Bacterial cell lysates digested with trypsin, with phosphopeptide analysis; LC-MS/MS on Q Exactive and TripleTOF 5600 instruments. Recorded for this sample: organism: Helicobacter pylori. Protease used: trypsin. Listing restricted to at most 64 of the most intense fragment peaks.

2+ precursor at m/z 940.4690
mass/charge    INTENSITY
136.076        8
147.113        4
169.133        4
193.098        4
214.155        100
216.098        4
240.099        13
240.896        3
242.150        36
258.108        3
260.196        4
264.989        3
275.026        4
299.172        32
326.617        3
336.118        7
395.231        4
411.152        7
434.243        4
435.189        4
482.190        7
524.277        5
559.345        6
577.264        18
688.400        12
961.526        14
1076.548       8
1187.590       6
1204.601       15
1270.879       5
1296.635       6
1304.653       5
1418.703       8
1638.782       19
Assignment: [Carbamidomethyl]-ALGYDVQDSSVEDALIK (unlikely) / [Carbamidomethyl]-ALGYDVQDSSVEDALLK (unlikely)
Mass alone cannot separate the I and L versions.
Neutral mass: 1878.923 Da
Annotated peaks (first sequence):
imm. Y 136.08
y1 147.11
a2 214.16
b2 242.15
y2 260.20
b3 299.17
internal GYD 336.12
internal GYDV 435.19
y5 559.35
b5 577.26
y9 961.53
y10 1076.55
y11-NH3 1187.59
y11 1204.60
y13 1418.70
y15 1638.78